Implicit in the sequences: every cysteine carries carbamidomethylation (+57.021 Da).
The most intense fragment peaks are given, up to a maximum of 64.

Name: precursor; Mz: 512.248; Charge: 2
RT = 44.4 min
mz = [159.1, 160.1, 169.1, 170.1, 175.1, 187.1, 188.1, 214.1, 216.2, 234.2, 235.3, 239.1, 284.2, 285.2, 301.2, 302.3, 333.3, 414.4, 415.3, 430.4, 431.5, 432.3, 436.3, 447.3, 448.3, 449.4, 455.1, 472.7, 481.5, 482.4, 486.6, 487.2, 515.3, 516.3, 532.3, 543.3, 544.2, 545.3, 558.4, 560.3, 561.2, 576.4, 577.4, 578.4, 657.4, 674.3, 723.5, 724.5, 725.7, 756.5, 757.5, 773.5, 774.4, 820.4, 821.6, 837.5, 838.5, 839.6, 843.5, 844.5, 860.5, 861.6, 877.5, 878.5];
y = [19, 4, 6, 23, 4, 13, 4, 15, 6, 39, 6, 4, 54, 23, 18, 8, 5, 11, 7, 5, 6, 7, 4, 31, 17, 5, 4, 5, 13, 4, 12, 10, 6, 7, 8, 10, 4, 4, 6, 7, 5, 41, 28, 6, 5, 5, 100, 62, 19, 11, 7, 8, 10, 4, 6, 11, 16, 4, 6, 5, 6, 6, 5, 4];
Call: WNFENVSK
Assignment confidence: 99%
Also possible: -
Modified residues: none
Matched intensity: 45%
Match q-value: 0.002
Measured neutral mass: 1022.481 Da
Order not shown by the fragments: none
Labelled peaks: 234.2 y2; 333.3 y3; 447.3 y4; 576.4 y5; 723.5 y6; 837.5 y7; 301.2 b2; 577.4 b4; 877.5 b7; 558.4 y5-H2O; 820.4 y7-NH3; 284.2 b2-NH3; 560.3 b4-NH3; 674.3 b5-NH3; 773.5 b6-NH3; 860.5 b7-NH3; 578.4 b4 13C

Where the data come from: Sampled organism(s): Sus scrofa domesticus. Digestion: trypsin. Measured on LTQ Orbitrap Velos (CID). Fragment m/z values are accurate only to about 0.5.